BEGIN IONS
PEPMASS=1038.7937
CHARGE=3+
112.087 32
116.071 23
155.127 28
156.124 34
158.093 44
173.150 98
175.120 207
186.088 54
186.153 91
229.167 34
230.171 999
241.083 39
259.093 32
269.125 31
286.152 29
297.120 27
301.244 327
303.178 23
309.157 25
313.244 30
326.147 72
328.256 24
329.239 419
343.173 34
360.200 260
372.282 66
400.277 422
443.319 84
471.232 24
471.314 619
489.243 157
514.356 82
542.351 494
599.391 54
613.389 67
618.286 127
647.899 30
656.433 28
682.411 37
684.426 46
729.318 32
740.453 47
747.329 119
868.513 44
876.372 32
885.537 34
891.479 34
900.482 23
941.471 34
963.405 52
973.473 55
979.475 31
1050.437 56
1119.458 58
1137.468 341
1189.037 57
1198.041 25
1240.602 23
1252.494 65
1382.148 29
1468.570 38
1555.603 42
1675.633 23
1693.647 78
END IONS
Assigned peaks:
- y1, 175.12
- y2, 303.18
- y3, 360.20
- y4, 489.24
- y5, 618.29
- y6, 747.33
- y7, 876.37
- y8, 963.41
- y9, 1050.44
- y10, 1137.47
- y11, 1252.49
- y13, 1468.57
- y14, 1555.60
- b1, 329.24
- b2, 400.28
- b3, 471.31
- b4, 542.35
- b6, 740.45
- b7, 868.51
- b8²⁺, 613.39
- y1-NH3, 158.09
- y2-NH3, 286.15
- y3-NH3, 343.17
- y4-H2O, 471.23
- y6-H2O, 729.32
- y10-H2O, 1119.46
- b9-H3PO4²⁺, 647.90
- a1, 301.24
- a2, 372.28
- a3, 443.32
- a4, 514.36
- int GQ, 186.09
- int EE-H2O, 241.08
- int EE, 259.09
- int PTQK(+229.16), 684.43
- imm R-NH3, 112.09
- whole tag, 230.17
Top candidate: (+229.16)-VAAAPTQK(+229.16)S(+79.97)S(+79.97)SSEDSSSEEEEGQR
Posterior probability: 0.80
Close rivals: (+229.16)-VAAAPTQK(+229.16)S(+79.97)SS(+79.97)SEDSSSEEEEGQR 0.10
The fragments leave the site open.
Protein match: Nucleolar and coiled-body phosphoprotein 1 (Nolc1, E9Q5C9); Residues: 265-288; Protein's organism: Mus musculus

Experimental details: The sample was taken from Mus musculus. Sample details: strain: C57BL/6J; material: pancreatic islets.